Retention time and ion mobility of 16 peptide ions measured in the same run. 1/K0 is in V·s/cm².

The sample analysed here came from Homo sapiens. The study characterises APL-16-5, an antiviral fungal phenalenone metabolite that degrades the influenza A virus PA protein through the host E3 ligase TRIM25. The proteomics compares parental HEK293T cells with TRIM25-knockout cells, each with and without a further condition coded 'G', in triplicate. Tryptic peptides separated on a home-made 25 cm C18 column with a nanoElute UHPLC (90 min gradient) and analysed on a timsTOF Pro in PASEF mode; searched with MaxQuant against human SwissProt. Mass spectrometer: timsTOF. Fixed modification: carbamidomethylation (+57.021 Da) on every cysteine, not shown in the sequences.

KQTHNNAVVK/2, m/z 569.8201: 0.9 min, 1/K0 0.870
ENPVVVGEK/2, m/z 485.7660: 14.9 min, 1/K0 0.826
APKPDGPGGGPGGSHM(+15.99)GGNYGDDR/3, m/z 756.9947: 7.4 min, 1/K0 0.882
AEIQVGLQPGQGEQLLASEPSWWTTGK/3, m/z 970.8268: 79.3 min, 1/K0 1.062
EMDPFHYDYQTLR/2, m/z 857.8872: 51.7 min, 1/K0 1.089
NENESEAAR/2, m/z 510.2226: 5.3 min, 1/K0 0.840
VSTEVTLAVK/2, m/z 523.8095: 31.8 min, 1/K0 0.846
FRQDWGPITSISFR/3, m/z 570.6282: 62.3 min, 1/K0 0.790
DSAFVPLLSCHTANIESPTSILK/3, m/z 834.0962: 76.2 min, 1/K0 0.972
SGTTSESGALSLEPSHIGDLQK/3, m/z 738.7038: 43.4 min, 1/K0 0.931
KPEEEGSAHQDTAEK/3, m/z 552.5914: 5.8 min, 1/K0 0.845
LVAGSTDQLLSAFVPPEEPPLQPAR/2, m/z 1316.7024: 81.8 min, 1/K0 1.344
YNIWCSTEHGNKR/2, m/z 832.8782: 18.0 min, 1/K0 1.063
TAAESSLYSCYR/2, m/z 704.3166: 26.4 min, 1/K0 0.958
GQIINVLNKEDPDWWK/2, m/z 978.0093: 63.0 min, 1/K0 1.257
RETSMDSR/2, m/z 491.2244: 4.3 min, 1/K0 0.834